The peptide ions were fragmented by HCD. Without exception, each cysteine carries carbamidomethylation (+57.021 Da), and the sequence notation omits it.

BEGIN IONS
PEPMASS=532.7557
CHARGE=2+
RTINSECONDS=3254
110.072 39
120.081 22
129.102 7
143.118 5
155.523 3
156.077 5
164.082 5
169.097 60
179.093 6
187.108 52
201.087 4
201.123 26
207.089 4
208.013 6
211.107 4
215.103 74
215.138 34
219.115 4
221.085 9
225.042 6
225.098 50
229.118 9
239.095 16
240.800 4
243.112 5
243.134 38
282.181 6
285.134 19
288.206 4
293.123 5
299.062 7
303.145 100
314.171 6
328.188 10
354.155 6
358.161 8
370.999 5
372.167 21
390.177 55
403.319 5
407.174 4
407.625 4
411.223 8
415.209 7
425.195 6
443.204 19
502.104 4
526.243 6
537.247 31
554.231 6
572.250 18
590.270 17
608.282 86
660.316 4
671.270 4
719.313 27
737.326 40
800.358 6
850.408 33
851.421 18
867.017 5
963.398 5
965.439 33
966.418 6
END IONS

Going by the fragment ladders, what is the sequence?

The precursor at m/z 532.7557, charge 2+, has a neutral mass of 1063.497 Da.

y ladder from the C-terminus, baseline water + proton = 19.018:
y2 303.145: +284.127 = possibly F + H (order not shown)
y3 390.177: +87.032 = S
y4 537.247: +147.070 = F
y5 608.282: +71.035 = A
y6 737.326: +129.044 = E
y7 850.408: +113.082 = L/I
y8 965.439: +115.031 = D
Final y -> MH+: 99.07 = V

Stepping through the b ions from the N-terminus, beginning from a proton (1.007):
b2 215.103: +214.096 = possibly D + V (order not shown)
b3 328.188: +113.085 = L/I

The steps fix VDLEAFS<gap 284.127>, where a mass stands for residues that they leave open. Any L could be I.

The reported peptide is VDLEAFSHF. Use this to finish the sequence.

HF accounts for the 284.127 gap (calc. 284.127).
Its calculated mass is 1063.497 Da, and the precursor gives 1063.497.

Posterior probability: 99%
Matched peaks:
| m/z | ion |
|---|---|
| 303.145 | y2+ |
| 608.282 | y5+ |
| 215.103 | b2+ |
| 390.177 | y3+ |
| 187.108 | a2+ |
| 225.098 | internal-SH |
| 737.326 | y6+ |
| 110.072 | imm H |
| 243.134 | internal-LE |
| 215.138 | internal-LE-CO |
| 965.439 | y8+ |
| 850.408 | y7+ |
| 537.247 | y4+ |
| 719.313 | y6-H2O+ |
| 201.123 | internal-DL-CO |
| 120.081 | imm F |
| 372.167 | y3-H2O+ |
| 285.134 | y2-H2O+ |
| 443.204 | internal-AFSH |
| 590.270 | y5-H2O+ |
| 328.188 | b3+ |
| 229.118 | internal-DL |
| 358.161 | internal-DLE |
| 314.171 | internal-LEA |
| 219.115 | internal-AF |
| 201.087 | internal-EA |
| 207.089 | internal-SH-H2O |